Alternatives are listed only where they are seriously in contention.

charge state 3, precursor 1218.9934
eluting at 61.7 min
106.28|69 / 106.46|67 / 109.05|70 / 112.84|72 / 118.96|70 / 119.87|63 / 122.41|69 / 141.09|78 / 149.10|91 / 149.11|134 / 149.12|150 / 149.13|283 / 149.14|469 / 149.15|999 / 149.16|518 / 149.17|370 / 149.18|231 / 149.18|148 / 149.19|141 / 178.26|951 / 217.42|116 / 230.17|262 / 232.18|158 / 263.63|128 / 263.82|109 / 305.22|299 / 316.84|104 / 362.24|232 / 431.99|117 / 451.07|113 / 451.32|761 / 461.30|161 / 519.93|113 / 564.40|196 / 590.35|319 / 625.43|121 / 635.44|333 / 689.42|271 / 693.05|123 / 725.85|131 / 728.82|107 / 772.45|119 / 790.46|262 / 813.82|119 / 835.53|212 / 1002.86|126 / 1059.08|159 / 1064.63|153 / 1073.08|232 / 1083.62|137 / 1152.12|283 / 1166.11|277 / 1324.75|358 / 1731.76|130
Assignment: (tmtpro)-GVEVTVGHEQEEGGK(tmtpro)WPYAGTAEAIK(tmtpro) - 0.99
PTMs: a TMTpro tag on the N-terminus, a TMTpro tag on K15 and a TMTpro tag on K26 | Formula: C145[13C]21H259N35[15N]6O50 | Share of listed intensity explained: 36% | Backbone bonds with an ion: 13 of 25 | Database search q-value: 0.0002 | Neutral mass: 3653.958 Da
Marked peaks:
106.28|69 [?] / 106.46|67 [?] / 109.05|70 [?] / 112.84|72 [?] / 118.96|70 [?] / 119.87|63 [?] / 122.41|69 [?] / 141.09|78 [?] / 149.10|91 [?] / 149.11|134 [?] / 149.12|150 [?] / 149.13|283 [?] / 149.14|469 [?] / 149.15|999 [?] / 149.16|518 [?] / 149.17|370 [?] / 149.18|231 [?] / 149.18|148 [?] / 149.19|141 [?] / 178.26|951 [?] / 217.42|116 [?] / 230.17|262 [?] / 232.18|158 [?] / 263.63|128 [?] / 263.82|109 [?] / 305.22|299 [whole tag] / 316.84|104 [?] / 362.24|232 [b1] / 431.99|117 [?] / 451.07|113 [?] / 451.32|761 [y1] / 461.30|161 [b2] / 519.93|113 [?] / 564.40|196 [y2] / 590.35|319 [b3] / 625.43|121 [?] / 635.44|333 [y3] / 689.42|271 [b4] / 693.05|123 [?] / 725.85|131 [?] / 728.82|107 [?] / 772.45|119 [b5-H2O] / 790.46|262 [b5] / 813.82|119 [?] / 835.53|212 [y5] / 1002.86|126 [?] / 1059.08|159 [?] / 1064.63|153 [y8] / 1073.08|232 [b15^2] / 1083.62|137 [b8] / 1152.12|283 [?] / 1166.11|277 [b16^2] / 1324.75|358 [y10] / 1731.76|130 [?]

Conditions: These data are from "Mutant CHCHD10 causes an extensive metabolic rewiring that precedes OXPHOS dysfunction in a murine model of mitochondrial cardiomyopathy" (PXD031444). The sample under study is from Mus musculus. The sample: material: heart. Protease: trypsin. Data were collected with HCD fragmentation on Orbitrap Fusion Lumos.